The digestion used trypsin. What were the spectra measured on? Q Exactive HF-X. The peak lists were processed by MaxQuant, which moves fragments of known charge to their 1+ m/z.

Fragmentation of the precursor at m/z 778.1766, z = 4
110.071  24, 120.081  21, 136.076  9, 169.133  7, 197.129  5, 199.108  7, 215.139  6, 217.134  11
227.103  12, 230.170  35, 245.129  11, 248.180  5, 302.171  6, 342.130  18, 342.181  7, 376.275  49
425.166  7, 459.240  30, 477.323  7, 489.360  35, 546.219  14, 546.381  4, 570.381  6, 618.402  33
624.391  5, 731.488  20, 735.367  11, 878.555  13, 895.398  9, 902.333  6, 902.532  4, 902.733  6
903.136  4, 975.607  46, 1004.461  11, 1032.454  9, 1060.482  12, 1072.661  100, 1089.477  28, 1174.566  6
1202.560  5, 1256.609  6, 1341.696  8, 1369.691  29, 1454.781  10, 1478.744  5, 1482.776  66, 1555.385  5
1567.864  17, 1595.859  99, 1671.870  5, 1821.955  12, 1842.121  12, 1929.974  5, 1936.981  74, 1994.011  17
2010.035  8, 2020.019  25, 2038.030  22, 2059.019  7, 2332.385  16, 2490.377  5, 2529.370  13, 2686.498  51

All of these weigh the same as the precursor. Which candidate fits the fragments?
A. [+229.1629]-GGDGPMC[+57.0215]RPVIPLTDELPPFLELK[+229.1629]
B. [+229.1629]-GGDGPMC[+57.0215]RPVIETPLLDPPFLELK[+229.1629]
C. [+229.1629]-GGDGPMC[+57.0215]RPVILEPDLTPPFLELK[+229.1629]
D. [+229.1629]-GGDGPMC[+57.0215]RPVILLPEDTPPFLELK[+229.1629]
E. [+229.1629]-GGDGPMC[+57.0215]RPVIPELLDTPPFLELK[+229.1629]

D, which is [+229.1629]-GGDGPMC[+57.0215]RPVILLPEDTPPFLELK[+229.1629]. b and y ions matched in the spectrum: 12 for A, 12 for B, 14 for C, 16 for D and 14 for E.

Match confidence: almost certain, 99%
Interpreted peaks: 120.081 = immonium F | 169.133 = int PV-CO | 197.129 = int PV | 199.108 = int TP | 217.134 = int PF-CO | 227.103 = int PE | 230.170 = cleaved tag | 245.129 = int PF | 342.130 = int PED | 342.181 = int PPF | 376.275 = y1 | 459.240 = b3 | 489.360 = y2 | 618.402 = y3 | 731.488 = y4 | 878.555 = y5 | 975.607 = y6 | 1060.482 = b8 | 1072.661 = y7 | 1256.609 = b10 | 1341.696 = a11 | 1369.691 = b11 | 1454.781 = a12 | 1482.776 = b12 | 1567.864 = a13 | 1595.859 = b13 | 1821.955 = b15 | 1936.981 = b16 | 2010.035 = a17 | 2020.019 = b17-H2O | 2038.030 = b17